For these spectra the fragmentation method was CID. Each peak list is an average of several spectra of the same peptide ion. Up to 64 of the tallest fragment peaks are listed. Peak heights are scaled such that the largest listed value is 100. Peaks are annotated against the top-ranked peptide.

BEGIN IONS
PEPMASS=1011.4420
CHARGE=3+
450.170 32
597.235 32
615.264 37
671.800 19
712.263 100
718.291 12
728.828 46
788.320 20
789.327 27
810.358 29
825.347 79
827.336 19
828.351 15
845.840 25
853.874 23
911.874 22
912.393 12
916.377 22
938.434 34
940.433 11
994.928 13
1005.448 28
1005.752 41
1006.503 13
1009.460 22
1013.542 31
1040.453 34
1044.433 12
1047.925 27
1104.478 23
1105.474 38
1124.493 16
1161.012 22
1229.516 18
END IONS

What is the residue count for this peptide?
Peptide length = 25 residues.

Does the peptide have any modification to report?
Yes. To report: carbamidomethylation on C23.

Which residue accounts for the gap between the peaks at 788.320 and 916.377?
A gap of 128.057 fits glutamine (Q), residue mass 128.059.

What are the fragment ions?
y3 = 450.170, y4 = 597.235, b10^2+ = 615.264, b11^2+ = 671.800, y5 = 712.263, b12^2+ = 728.828, b6 = 788.320, b13^2+ = 810.358, y6 = 825.347, y14^2+ = 845.840, b14^2+ = 853.874, b7 = 916.377, y7 = 938.434, y17^2+ = 994.928, precursor-H2O^3+ = 1005.448, precursor-NH3^3+ = 1005.752, y8 = 1009.460, b8 = 1044.433, b18^2+ = 1047.925, b19^2+ = 1104.478, y9 = 1124.493, b20^2+ = 1161.012, b10 = 1229.516

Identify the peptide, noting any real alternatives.
WYHTEAQQGQLNYSDSDALLDFC[Carbamidomethyl]DR, 99%

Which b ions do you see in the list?
b6, b7, b8, b10, b11, b12, b13, b14, b18, b19 and b20.